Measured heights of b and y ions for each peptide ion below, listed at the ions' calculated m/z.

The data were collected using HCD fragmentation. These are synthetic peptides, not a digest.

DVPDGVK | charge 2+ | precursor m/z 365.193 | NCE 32
> Peak: 147.113, Intensity: 100 y1
> Peak: 215.103, Intensity: 17 b2
> Peak: 246.181, Intensity: 25 y2
> Peak: 258.145, Intensity: 30 y5 2+
> Peak: 303.203, Intensity: 65 y3
> Peak: 418.230, Intensity: 34 y4
> Peak: 515.282, Intensity: 99 y5

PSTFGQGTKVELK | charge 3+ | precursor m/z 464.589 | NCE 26
> Peak: 147.113, Intensity: 21 y1
> Peak: 185.092, Intensity: 18 b2
> Peak: 260.197, Intensity: 32 y2
> Peak: 286.140, Intensity: 3 b3
> Peak: 387.740, Intensity: 4 y7 2+
> Peak: 389.239, Intensity: 2 y3
> Peak: 433.208, Intensity: 3 b4
> Peak: 451.769, Intensity: 3 y8 2+
> Peak: 480.280, Intensity: 19 y9 2+
> Peak: 488.308, Intensity: 4 y4
> Peak: 502.264, Intensity: 7 b10 2+
> Peak: 553.814, Intensity: 29 y10 2+
> Peak: 566.785, Intensity: 20 b11 2+
> Peak: 604.338, Intensity: 53 y11 2+
> Peak: 616.403, Intensity: 3 y5
> Peak: 623.327, Intensity: 2 b12 2+
> Peak: 647.854, Intensity: 100 y12 2+
> Peak: 774.472, Intensity: 7 y7
> Peak: 776.357, Intensity: 2 b8
> Peak: 959.552, Intensity: 5 y9

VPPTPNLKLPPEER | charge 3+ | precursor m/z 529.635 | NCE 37
> Peak: 175.119, Intensity: 17 y1
> Peak: 197.128, Intensity: 12 b2
> Peak: 304.162, Intensity: 19 y2
> Peak: 314.158, Intensity: 25 y5 2+
> Peak: 529.324, Intensity: 10 b10 2+
> Peak: 530.257, Intensity: 19 y4
> Peak: 596.838, Intensity: 26 y10 2+
> Peak: 627.310, Intensity: 100 y5
> Peak: 647.362, Intensity: 6 y11 2+
> Peak: 695.888, Intensity: 7 y12 2+
> Peak: 740.394, Intensity: 34 y6
> Peak: 744.414, Intensity: 13 y13 2+
> Peak: 868.489, Intensity: 19 y7
> Peak: 981.573, Intensity: 8 y8
> Peak: 1095.616, Intensity: 2 y9
> Peak: 1192.668, Intensity: 9 y10

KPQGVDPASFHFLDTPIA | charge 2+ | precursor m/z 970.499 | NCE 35
> Peak: 203.139, Intensity: 16 y2
> Peak: 226.155, Intensity: 44 b2
> Peak: 300.192, Intensity: 100 y3
> Peak: 354.214, Intensity: 31 b3
> Peak: 401.239, Intensity: 20 y4
> Peak: 411.235, Intensity: 6 b4
> Peak: 440.730, Intensity: 2 b9 2+
> Peak: 510.303, Intensity: 17 b5
> Peak: 574.293, Intensity: 13 y10 2+
> Peak: 582.793, Intensity: 86 b11 2+
> Peak: 625.330, Intensity: 84 b6
> Peak: 656.328, Intensity: 50 b12 2+
> Peak: 712.870, Intensity: 16 b13 2+
> Peak: 722.383, Intensity: 1 b7
> Peak: 770.383, Intensity: 43 b14 2+
> Peak: 776.419, Intensity: 2 y7
> Peak: 793.420, Intensity: 7 b8
> Peak: 820.907, Intensity: 11 b15 2+
> Peak: 869.433, Intensity: 6 b16 2+
> Peak: 880.452, Intensity: 10 b9
> Peak: 906.452, Intensity: 1 y17 2+
> Peak: 913.478, Intensity: 5 y8
> Peak: 925.975, Intensity: 3 b17 2+
> Peak: 1027.521, Intensity: 39 b10
> Peak: 1147.578, Intensity: 2 y10
> Peak: 1164.580, Intensity: 9 b11
> Peak: 1311.648, Intensity: 3 b12
> Peak: 1315.668, Intensity: 5 y12